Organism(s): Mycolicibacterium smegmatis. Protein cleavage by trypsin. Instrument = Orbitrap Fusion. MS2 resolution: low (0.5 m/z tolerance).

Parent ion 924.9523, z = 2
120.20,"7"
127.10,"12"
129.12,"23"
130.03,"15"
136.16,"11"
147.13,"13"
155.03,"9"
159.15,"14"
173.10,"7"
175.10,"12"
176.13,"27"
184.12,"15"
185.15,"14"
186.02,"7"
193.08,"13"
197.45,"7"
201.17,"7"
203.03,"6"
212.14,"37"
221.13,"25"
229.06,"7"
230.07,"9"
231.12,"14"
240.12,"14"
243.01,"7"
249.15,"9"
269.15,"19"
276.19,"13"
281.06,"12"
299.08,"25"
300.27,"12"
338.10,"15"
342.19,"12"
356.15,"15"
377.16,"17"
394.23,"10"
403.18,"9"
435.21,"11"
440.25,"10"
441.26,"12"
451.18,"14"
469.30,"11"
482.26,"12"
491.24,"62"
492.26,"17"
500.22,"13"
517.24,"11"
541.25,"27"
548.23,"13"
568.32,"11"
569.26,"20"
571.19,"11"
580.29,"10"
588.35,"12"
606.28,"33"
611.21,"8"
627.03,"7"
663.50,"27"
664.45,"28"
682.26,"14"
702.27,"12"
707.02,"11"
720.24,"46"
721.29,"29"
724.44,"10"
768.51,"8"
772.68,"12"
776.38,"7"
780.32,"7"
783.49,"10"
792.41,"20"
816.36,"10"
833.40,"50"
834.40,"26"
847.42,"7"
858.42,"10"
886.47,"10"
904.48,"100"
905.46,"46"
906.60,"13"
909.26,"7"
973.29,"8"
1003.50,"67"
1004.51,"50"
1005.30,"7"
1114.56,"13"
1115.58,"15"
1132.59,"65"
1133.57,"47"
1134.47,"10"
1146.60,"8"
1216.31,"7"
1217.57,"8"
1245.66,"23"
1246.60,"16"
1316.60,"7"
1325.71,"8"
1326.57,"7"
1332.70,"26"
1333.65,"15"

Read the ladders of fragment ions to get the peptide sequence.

Precursor neutral mass is 1847.890 Da (m/z 924.9523, charge state 2+).

From a start of water plus a proton (19.018), the y ions read from the C-terminal end:
y1 147.13: +128.11 = K/Q
y2 276.19: +129.06 = E
y3 377.16: +100.97 = T
y 491.24: +114.08 = a gap consistent with N, or G + G
y 606.28: +115.04 = D
y 720.24: +113.96 = N
y 833.40: +113.16 = L/I
y 904.48: +71.08 = A
y 1003.50: +99.02 = V
y 1132.59: +129.09 = E
y 1245.66: +113.07 = L/I
y 1332.70: +87.04 = S
Interval from the last y ion to the full peptide (MH+): 516.20 = an unresolved gap

b ions in order from the N-terminus, measured from a proton (1.007):
b2 249.15: +248.14 = a gap, perhaps F + T, or M(+15.99) + T
b4 403.18: +154.03 = a gap, perhaps G + P
b5 517.24: +114.06 = N

Partial sequence: {248.14}{154.03}NSLEVALND{114.08}TE(K/Q). Any L could be I.

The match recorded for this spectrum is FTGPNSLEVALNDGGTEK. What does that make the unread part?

The gap of 248.14 is FT, calculated 248.116.
The gap of 154.03 is GP, calculated 154.074.
The gap of 114.08 is GG, calculated 114.043.
Total: 1847.890 Da calculated, 1847.890 Da from the precursor.

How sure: 99%
Assigned peaks: y1+ at 147.13, y2+ at 276.19, y3+ at 377.16, y5+ at 491.24, y6+ at 606.28, y7+ at 720.24, y8+ at 833.40, y9+ at 904.48, y10+ at 1003.50, y11+ at 1132.59, y12+ at 1245.66, y13+ at 1332.70, b2+ at 249.15, b4+ at 403.18, b5+ at 517.24, y1-H2O+ at 129.12, y7-H2O+ at 702.27, y8-NH3+ at 816.36, y9-H2O+ at 886.47, y11-H2O+ at 1114.56, y11-NH3+ at 1115.58, b2-H2O+ at 231.12, b5-NH3+ at 500.22, a2+ at 221.13, y5+ iso1 at 492.26, y8+ iso1 at 834.40, y9+ iso1 at 905.46, y10+ iso1 at 1004.51, y11+ iso1 at 1133.57, y12+ iso1 at 1246.60, y13+ iso1 at 1333.65